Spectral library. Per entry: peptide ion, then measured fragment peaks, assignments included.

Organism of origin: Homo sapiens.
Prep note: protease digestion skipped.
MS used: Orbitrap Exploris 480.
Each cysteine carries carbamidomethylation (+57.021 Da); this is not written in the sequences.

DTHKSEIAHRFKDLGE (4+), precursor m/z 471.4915
BEGIN PEAKS
102.055;3560 = E immonium,
110.072;4475 = H immonium,
129.066;999,
129.102;4389,
130.050;4486 = y1-H2O,
136.076;2355,
144.066;2325,
146.081;3221,
148.061;6300 = y1,
182.081;1026,
187.072;1427 = y2-H2O,
189.087;4028 = a2,
201.124;924,
205.082;2444 = y2,
217.083;1766 = b2,
295.095;1327,
296.097;3301,
341.100;1612,
342.102;4776,
369.263;1087,
392.205;1795,
417.471;1134 = y14 4+,
417.722;1291 = y14 4+ isotope,
422.244;4985,
427.728;2966,
427.978;1053,
438.235;1144,
442.733;4106 = y15 4+,
442.985;4262 = y15 4+ isotope,
455.742;1002,
459.993;1978,
460.242;2532,
460.487;1317,
462.489;1545,
462.736;2241,
463.249;1301,
466.989;7582 = precursor-H2O 4+,
467.239;10000 = precursor-NH3 4+,
501.263;1291 = y8 2+,
507.275;1245,
510.607;1007 = y13 3+,
510.937;1182 = y13 3+ isotope,
516.931;932,
522.600;1259 = b13 3+,
536.782;4702 = y9 2+,
541.291;989,
541.609;1276,
550.292;1179,
550.622;1395,
551.293;1644,
556.295;7779 = y14 3+,
560.291;2004 = b14 3+,
570.304;1187,
571.286;2526,
573.305;1544,
573.651;1822,
579.303;4065 = b15 3+,
585.311;1343,
593.327;1990 = y10 2+,
657.846;1019 = y11 2+,
692.367;1136,
701.360;2237 = y12 2+,
765.417;1017,
765.909;920
END PEAKS
Confidence: near certain

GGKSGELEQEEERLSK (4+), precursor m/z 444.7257
BEGIN PEAKS
101.071;152 = Q immonium,
102.055;914 = E immonium,
110.071;124,
120.080;137,
129.065;111,
129.102;792 = y1-H2O,
130.050;212,
130.085;104 = y1-NH3,
136.076;122,
146.081;249,
147.113;228 = y1,
149.045;806,
167.055;819,
215.138;100,
223.064;312,
225.043;314,
234.144;109 = y2,
240.098;199,
241.031;186,
241.084;104,
243.139;130,
244.627;137,
258.624;127 = b6 2+,
292.163;271,
295.094;288,
296.096;306,
297.098;550,
301.169;220,
316.689;142 = y5 2+,
341.018;2404,
342.996;157,
355.069;117,
359.029;10000,
371.512;118,
381.121;299,
381.211;180 = y6 2+,
387.196;103 = b5,
399.059;327,
426.083;172,
429.089;4299,
436.727;272 = y7-H2O 2+,
447.099;149,
492.246;144,
498.233;146 = b6-H2O,
500.757;589 = y8-H2O 2+,
501.250;1208 = y8-NH3 2+,
509.762;776 = y8 2+,
516.241;1209 = b6,
556.763;375,
565.277;967 = y9-H2O 2+,
574.284;775 = y9 2+,
611.314;133 = b7-H2O,
629.325;545 = b7,
630.829;168 = y10 2+,
631.329;187 = y10 2+ isotope,
632.378;128 = y5,
758.374;108 = b8,
761.419;215 = y6,
890.458;179 = y7
END PEAKS
Confidence: near certain

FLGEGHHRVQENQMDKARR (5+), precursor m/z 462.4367
BEGIN PEAKS
103.054;117,
110.071;280 = H immonium,
120.081;7129 = F immonium,
129.103;174,
141.066;154,
159.076;252,
171.113;136,
175.119;309 = y1,
187.071;190,
233.165;2374 = a2,
261.160;405 = b2,
265.680;1381 = y4 2+,
277.838;255,
341.019;137,
353.157;192,
359.029;588,
381.152;140 = GEGH internal,
417.187;345,
429.089;1082,
445.122;740,
451.982;345,
452.232;339,
459.032;191 = precursor-NH3 5+,
466.239;814,
466.489;656,
493.248;220,
493.499;142,
493.997;151,
494.246;320,
498.499;241,
498.751;287,
503.747;112,
503.998;352,
504.244;345 = b5,
504.492;185,
508.252;765,
508.501;1230,
508.751;1109 = b9-NH3 2+,
509.764;193 = y8 2+,
510.935;414 = y12 3+,
511.598;177,
512.755;8711,
513.005;10000,
536.523;349,
536.773;485,
537.023;512,
541.027;3679,
541.277;4907,
550.949;177,
556.622;1476 = y13 3+,
574.288;160 = y9 2+,
602.308;383 = y14 3+,
615.642;165,
621.316;1093 = y15 3+,
625.636;198,
631.301;125,
638.314;154 = y10 2+,
664.334;391 = y16 3+,
677.337;113,
677.668;229,
683.338;1162 = y17 3+,
687.854;156 = y11 2+,
759.829;416,
816.377;113
END PEAKS
Confidence: near certain

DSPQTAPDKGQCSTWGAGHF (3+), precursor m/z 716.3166
BEGIN PEAKS
101.071;917 = Q immonium,
102.055;1030,
110.072;2008 = H immonium,
115.087;1488,
120.081;671 = F immonium,
129.103;4331,
130.050;724,
136.076;985,
143.071;1403,
146.082;693,
159.092;780 = W immonium,
160.043;662,
175.072;1094 = a2,
178.054;6038,
198.124;741 = PQ-CO internal,
204.087;871,
210.026;3634,
212.020;691,
217.082;757,
226.119;4944 = PQ internal,
231.099;646,
243.136;689,
263.140;789,
303.146;1029 = y2,
309.155;807 = PQT-H2O internal,
327.167;1044 = PQT internal,
341.185;813 = PDK internal,
360.169;951 = y3,
398.205;1223 = PQTA internal,
471.260;1153,
488.228;2367 = y5,
529.225;683 = b5,
571.276;1881,
582.254;1192 = b6-H2O,
585.266;887,
600.273;650 = b6,
637.290;800,
642.958;2504,
643.290;4921 = b12 2+,
648.963;10000 = y18 3+,
668.299;887 = y12 2+,
674.306;1885 = y6,
691.795;703,
698.366;997,
699.359;1211,
707.368;722,
707.842;706,
708.348;764,
710.661;803,
727.319;654,
765.344;753 = y14-H2O 2+,
774.341;8186 = y14 2+,
809.862;3706 = y15 2+,
851.370;684 = y16-H2O 2+,
860.385;5864 = y16 2+,
873.737;1067,
874.390;1053,
915.907;1203 = y17-NH3 2+,
924.415;1160 = y17 2+,
953.951;934,
961.488;811,
972.938;1137 = y18 2+,
1022.418;984 = y9,
1207.505;1190 = y11
END PEAKS
Confidence: near certain

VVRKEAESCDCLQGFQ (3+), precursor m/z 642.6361
BEGIN PEAKS
101.071;1376 = Q immonium,
102.055;547 = E immonium,
110.072;524,
120.081;5293 = F immonium,
129.066;278 = y1-H2O,
129.103;836,
130.050;4495 = y1-NH3,
133.043;616 = C(cam) immonium,
135.048;443,
136.076;300,
143.071;1067,
147.077;10000 = y1,
171.150;486 = a2,
177.103;848 = GF-CO internal,
178.053;2566,
180.049;294,
185.081;359,
186.088;319 = QG internal,
191.067;515,
199.145;278 = b2,
203.093;379,
205.098;382 = GF internal,
210.026;1942,
289.097;292,
294.146;1394 = y2,
351.168;614 = y3,
355.246;426 = b3,
485.650;771,
485.850;1400,
486.049;1031,
486.248;439,
504.286;324,
544.923;752,
550.192;376,
587.783;828 = b10 2+,
596.297;573,
622.292;745,
636.971;317,
637.350;399,
653.798;449,
667.797;2195 = b11 2+,
678.836;376,
710.342;1111,
715.334;374 = b12-H2O 2+,
724.340;1875 = b12 2+,
732.854;975,
735.336;274,
774.373;340,
779.368;367 = b13-H2O 2+,
779.860;379 = b13-NH3 2+,
788.368;2146 = b13 2+,
794.878;318,
802.899;444,
807.874;486 = b14-H2O 2+,
808.369;1024 = b14-NH3 2+,
812.466;547 = b7,
816.880;3025 = b14 2+,
857.416;395,
867.906;349,
868.407;435,
876.420;953,
881.906;417 = b15-NH3 2+,
890.415;1198 = b15 2+,
1174.568;382
END PEAKS
Confidence: near certain

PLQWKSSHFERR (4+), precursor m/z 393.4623
BEGIN PEAKS
103.021;556,
113.096;1650,
119.086;1356,
123.117;510,
127.039;579,
129.102;2957,
130.066;399,
131.118;657,
131.974;469,
133.101;1160,
141.055;2939,
165.128;451,
173.044;459,
173.132;519,
175.120;759 = y1,
175.148;2698,
177.128;525,
183.150;1241 = a2,
191.143;2390,
193.159;405,
201.128;5508,
203.091;579,
203.143;2026,
207.923;1223,
208.924;451,
211.145;402 = b2,
219.138;2399,
221.154;474,
233.155;472,
237.149;807,
242.150;679,
245.154;523,
245.941;1055,
247.134;753,
247.951;696,
251.164;1252,
259.170;707,
265.961;3230,
269.191;833,
287.201;816,
297.170;10000,
306.816;859,
315.196;3994,
317.859;401,
333.206;2186,
339.203;1272 = b3,
349.830;605,
357.206;555,
372.698;430 = y5 2+,
375.217;5347,
388.959;648 = precursor-H2O 4+,
389.208;873 = precursor-NH3 4+,
389.455;688 = precursor-NH3 4+ isotope,
416.214;893 = y6 2+,
448.231;1633,
448.561;2742,
454.238;409 = y10 3+,
454.568;452 = y10 3+ isotope,
459.731;5337 = y7 2+,
491.929;2849 = y11 3+,
523.780;1604 = y8 2+,
616.819;3733 = y9 2+,
672.339;399 = y10-NH3 2+,
680.848;598 = y10 2+
END PEAKS
Confidence: near certain